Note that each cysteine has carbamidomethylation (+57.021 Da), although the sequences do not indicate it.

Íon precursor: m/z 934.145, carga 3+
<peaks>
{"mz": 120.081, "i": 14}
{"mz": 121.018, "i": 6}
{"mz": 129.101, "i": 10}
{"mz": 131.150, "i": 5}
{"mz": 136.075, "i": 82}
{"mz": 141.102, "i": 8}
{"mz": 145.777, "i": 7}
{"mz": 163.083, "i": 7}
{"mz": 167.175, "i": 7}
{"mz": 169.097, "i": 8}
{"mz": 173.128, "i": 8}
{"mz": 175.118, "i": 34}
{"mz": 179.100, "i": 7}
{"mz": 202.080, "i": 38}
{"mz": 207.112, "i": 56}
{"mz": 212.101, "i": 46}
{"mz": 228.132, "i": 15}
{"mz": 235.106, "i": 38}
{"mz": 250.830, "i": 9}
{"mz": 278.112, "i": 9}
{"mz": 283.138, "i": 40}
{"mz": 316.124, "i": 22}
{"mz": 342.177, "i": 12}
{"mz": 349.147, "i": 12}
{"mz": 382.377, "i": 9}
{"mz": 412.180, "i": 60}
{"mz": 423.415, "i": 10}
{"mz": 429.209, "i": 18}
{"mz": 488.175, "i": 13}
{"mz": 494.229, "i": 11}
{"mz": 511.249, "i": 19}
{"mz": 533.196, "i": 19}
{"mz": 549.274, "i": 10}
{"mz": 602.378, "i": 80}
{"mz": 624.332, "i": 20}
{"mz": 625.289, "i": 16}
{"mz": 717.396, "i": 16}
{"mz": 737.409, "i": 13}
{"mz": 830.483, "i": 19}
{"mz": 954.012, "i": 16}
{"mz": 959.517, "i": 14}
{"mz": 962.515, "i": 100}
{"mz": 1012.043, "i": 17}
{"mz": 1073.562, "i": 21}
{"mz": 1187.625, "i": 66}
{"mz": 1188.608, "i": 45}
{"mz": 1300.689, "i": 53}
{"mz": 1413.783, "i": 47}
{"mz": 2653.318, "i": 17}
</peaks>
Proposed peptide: AYNSNINVPNAEVLLNNEIDWLKR picked at isotope +1
Match confidence: 0.85
Modified residues: none; Formula: C124H195N35O39; Calculated monoisotopic mass: 2798.4351 Da; Explained intensity: 81%; Cleavages seen: 13 of 23; Order not fixed by the main ion series: A1-Y2, S4-N7, P9-V13, W21-K23
Peaks accounted for:
y1: 175.12
y4: 602.38
y5: 717.40
y6: 830.48
y7: 959.52
y8: 1073.56
y9: 1187.63
y10: 1300.69
y11: 1413.78
y16++: 962.52
y17++: 1012.04
b2: 235.11
b3: 349.15
y16-NH3++: 954.01
b5-NH3: 533.20
a2: 207.11
internal-NS: 202.08
internal-PN: 212.10
internal-NI: 228.13
internal-YN: 278.11
internal-PNA: 283.14
internal-NSN: 316.12
internal-NIN: 342.18
internal-PNAE: 412.18
internal-NSNI: 429.21
internal-PNAEV: 511.25
internal-PNAEVL: 624.33
Y immonium: 136.08

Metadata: The origin of the sample is Homo sapiens. These are HCD spectra.